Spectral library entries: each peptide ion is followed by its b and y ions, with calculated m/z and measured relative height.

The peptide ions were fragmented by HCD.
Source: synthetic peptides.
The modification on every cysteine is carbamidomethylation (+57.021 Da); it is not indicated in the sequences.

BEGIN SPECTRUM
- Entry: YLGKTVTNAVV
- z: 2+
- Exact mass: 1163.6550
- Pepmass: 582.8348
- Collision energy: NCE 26
118.086(7%) <y1>
217.155(19%) <y2>
277.155(13%) <b2>
439.243(16%) <b8++>
474.761(58%) <b9++>
524.295(9%) <b10++>
662.387(4%) <b6>
763.435(7%) <b7>
877.478(7%) <b8>
888.515(13%) <y9>
948.515(100%) <b9>
1047.583(7%) <b10>
END SPECTRUM

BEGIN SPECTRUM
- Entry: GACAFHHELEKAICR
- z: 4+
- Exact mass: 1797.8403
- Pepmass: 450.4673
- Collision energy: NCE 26
129.066(10%) <b2>
175.119(1%) <y1>
224.620(1%) <y3++>
260.139(1%) <y4++>
289.096(4%) <b3>
324.187(3%) <y5++>
335.150(3%) <y2>
360.134(1%) <b4>
385.869(4%) <y9+++>
388.708(1%) <y6++>
431.556(8%) <y10+++>
445.250(3%) <y7++>
448.234(5%) <y3>
480.579(12%) <y11+++>
504.258(36%) <y12+++>
509.771(3%) <y8++>
519.271(8%) <y4>
557.601(100%) <y13+++>
576.748(4%) <b10++>
578.301(10%) <y9++>
581.280(2%) <y14+++>
646.830(6%) <y10++>
720.364(5%) <y11++>
755.883(1%) <y12++>
776.408(2%) <y6>
END SPECTRUM

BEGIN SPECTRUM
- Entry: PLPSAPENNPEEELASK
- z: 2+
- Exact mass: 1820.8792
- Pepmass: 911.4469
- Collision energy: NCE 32
147.113(11%) <y1>
211.144(48%) <b2>
234.145(33%) <y2>
305.182(23%) <y3>
308.197(5%) <b3>
395.229(7%) <b4>
418.266(15%) <y4>
466.266(16%) <b5>
547.309(12%) <y5>
676.351(9%) <y6>
678.818(65%) <y12++>
714.336(24%) <y13++>
805.394(3%) <y7>
806.378(65%) <y15++>
862.921(3%) <y16++>
902.447(66%) <y8>
920.447(2%) <b9>
1016.490(15%) <y9>
1017.500(9%) <b10>
1130.532(16%) <y10>
1259.575(9%) <y11>
1356.628(100%) <y12>
1427.665(12%) <y13>
1514.697(11%) <y14>
1611.750(19%) <y15>
END SPECTRUM

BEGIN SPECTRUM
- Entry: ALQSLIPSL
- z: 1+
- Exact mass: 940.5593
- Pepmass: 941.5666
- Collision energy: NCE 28
185.128(7%) <b2>
219.134(1%) <y2>
313.187(25%) <b3>
316.187(33%) <y3>
400.219(27%) <b4>
429.271(18%) <y4>
513.303(100%) <b5>
626.387(43%) <b6>
629.387(1%) <y6>
723.440(1%) <b7>
757.445(1%) <y7>
810.472(1%) <b8>
END SPECTRUM

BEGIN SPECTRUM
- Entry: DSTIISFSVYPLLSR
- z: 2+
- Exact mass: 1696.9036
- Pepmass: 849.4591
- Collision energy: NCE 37
175.119(15%) <y1>
262.151(11%) <y2>
304.114(26%) <b3>
417.198(20%) <b4>
585.372(39%) <y5>
748.430(34%) <y13++>
748.435(34%) <y6>
847.504(21%) <y7>
934.536(50%) <y8>
1081.604(53%) <y9>
1168.636(100%) <y10>
1281.720(59%) <y11>
END SPECTRUM

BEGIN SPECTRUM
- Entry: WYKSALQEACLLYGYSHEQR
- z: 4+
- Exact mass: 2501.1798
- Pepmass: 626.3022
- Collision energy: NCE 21
350.150(8%) <b2>
375.203(9%) <b6++>
438.702(16%) <y7++>
439.232(27%) <b7++>
475.891(17%) <y11+++>
478.245(7%) <b3>
499.570(13%) <y12+++>
503.753(45%) <b8++>
520.233(46%) <y8++>
539.272(25%) <b9++>
576.775(53%) <y9++>
585.270(14%) <y14+++>
619.287(19%) <b10++>
633.317(61%) <y10++>
713.333(100%) <y11++>
718.353(32%) <y18+++>
732.371(13%) <b12++>
748.851(77%) <y12++>
772.707(31%) <y19+++>
813.372(72%) <y13++>
END SPECTRUM

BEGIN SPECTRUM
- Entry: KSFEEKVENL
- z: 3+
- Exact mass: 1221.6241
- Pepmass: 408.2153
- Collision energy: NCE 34
132.102(100%) <y1>
216.134(23%) <b2>
246.145(1%) <y2>
301.679(3%) <y5++>
363.203(15%) <b3>
375.195(1%) <b6++>
424.729(5%) <b7++>
489.251(4%) <b8++>
492.245(7%) <b4>
546.272(9%) <b9++>
602.351(1%) <y5>
621.288(13%) <b5>
731.393(2%) <y6>
749.383(7%) <b6>
848.451(1%) <b7>
977.494(1%) <b8>
END SPECTRUM

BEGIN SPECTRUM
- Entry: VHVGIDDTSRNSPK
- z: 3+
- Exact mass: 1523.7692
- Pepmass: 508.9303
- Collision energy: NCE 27
147.113(3%) <y1>
237.135(42%) <b2>
244.166(8%) <y2>
336.203(12%) <b3>
395.214(12%) <y7++>
452.728(8%) <y8++>
510.241(3%) <y9++>
566.783(2%) <y10++>
595.294(55%) <y11++>
597.797(2%) <b11++>
621.336(8%) <b6>
641.313(5%) <b12++>
644.828(100%) <y12++>
713.358(6%) <y13++>
736.362(2%) <b7>
1019.475(2%) <y9>
END SPECTRUM

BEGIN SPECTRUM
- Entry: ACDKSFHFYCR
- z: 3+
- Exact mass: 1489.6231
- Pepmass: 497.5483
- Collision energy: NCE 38
175.119(23%) <y1>
232.075(8%) <b2>
323.144(1%) <y4++>
335.150(17%) <y2>
347.102(3%) <b3>
391.674(26%) <y5++>
423.682(1%) <b7++>
465.208(5%) <y6++>
498.213(56%) <y3>
508.724(8%) <y7++>
562.229(4%) <b5>
572.771(11%) <y8++>
630.285(8%) <y9++>
645.281(100%) <y4>
709.297(2%) <b6>
710.300(5%) <y10++>
782.340(36%) <y5>
929.409(19%) <y6>
1016.441(31%) <y7>
1144.536(1%) <y8>
END SPECTRUM

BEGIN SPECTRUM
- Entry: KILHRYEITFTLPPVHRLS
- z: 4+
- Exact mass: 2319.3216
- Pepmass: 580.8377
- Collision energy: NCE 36
106.050(10%) <y1>
110.071(16%) <imm H>
219.134(2%) <y2>
242.186(4%) <b2>
256.651(4%) <y4++>
306.185(1%) <y5++>
354.711(28%) <y6++>
355.270(2%) <b3>
375.235(3%) <y3>
385.561(1%) <b9+++>
403.238(100%) <y7++>
459.780(1%) <y8++>
468.266(2%) <b11+++>
470.772(5%) <b7++>
492.329(1%) <b4>
512.294(19%) <y4>
527.314(7%) <b8++>
577.838(16%) <b9++>
611.362(11%) <y5>
634.362(2%) <y11++>
651.372(21%) <b10++>
701.896(29%) <b11++>
708.415(56%) <y6>
758.438(11%) <b12++>
805.468(31%) <y7>
918.552(1%) <y8>
940.536(2%) <b7>
1053.620(1%) <b8>
1154.668(1%) <b9>
END SPECTRUM